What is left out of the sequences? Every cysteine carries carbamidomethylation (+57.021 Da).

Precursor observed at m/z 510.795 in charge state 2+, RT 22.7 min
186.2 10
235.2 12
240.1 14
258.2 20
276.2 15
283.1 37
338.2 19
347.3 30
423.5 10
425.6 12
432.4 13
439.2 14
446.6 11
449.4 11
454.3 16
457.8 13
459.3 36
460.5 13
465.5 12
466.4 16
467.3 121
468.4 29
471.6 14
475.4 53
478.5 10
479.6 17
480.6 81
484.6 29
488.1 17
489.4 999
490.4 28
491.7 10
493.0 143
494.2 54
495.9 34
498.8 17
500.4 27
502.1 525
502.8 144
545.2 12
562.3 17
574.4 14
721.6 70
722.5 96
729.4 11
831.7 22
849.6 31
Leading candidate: K(carb)QFDAIKK
Confidence: long shot, 35%
Other candidates: (carb)-KQFDAIKK [long shot, 15%]
Positional isomers that this scan does not fully resolve.
Precursor neutral mass: 1019.575 Da
Fragment annotation (top candidate): 502.1 prec-H2O++, 721.6 y6, 283.1 b2-NH3, 459.3 y4, 849.6 y7, 831.7 y7-H2O, 258.2 y2-NH3, 460.5 y4 iso1

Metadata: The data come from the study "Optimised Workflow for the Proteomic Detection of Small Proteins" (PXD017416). The specimen is from Bacillus subtilis subsp. subtilis str. 168. The sample: strain: 168 trp+; material: cells; extract: Lys-C digest; method: LTQ Orbitrap Elite, CID. For these spectra the fragmentation method was CID. Expect fragment mass errors of up to 0.5 m/z.